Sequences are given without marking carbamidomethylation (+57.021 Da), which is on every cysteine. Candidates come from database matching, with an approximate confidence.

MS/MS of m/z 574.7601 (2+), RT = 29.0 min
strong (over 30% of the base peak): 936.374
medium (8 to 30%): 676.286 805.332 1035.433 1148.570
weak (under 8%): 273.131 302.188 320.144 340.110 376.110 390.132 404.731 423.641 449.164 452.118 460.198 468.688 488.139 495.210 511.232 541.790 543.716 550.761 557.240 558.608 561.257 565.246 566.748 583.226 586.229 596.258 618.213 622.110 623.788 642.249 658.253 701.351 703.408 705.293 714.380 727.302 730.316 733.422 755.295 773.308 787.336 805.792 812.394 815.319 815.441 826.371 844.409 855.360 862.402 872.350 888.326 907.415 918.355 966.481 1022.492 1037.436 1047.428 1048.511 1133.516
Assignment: LVMEDIEHY (high)
Modified residues: none
Error: -14.2 ppm
Share of listed intensity explained: 60%
Backbone bonds with an ion: 6 of 8
From protein: Septin-type G domain-containing protein (PDIGIT_LOCUS3122, A0A9W4U9E9)
Observed mass: 1147.506 Da
Stretches of unproven order: E7-Y9
Peak annotations: 468.688 is y7²⁺; 561.257 is y4; 676.286 is y5; 701.351 is b6; 805.332 is y6; 812.394 is b7-H2O; 918.355 is y7-H2O; 936.374 is y7; 1035.433 is y8

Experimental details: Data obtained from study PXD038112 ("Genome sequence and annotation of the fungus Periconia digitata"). The sample under study is from Periconia digitata. Proteolysis: trypsin. The instrument used was timsTOF Pro.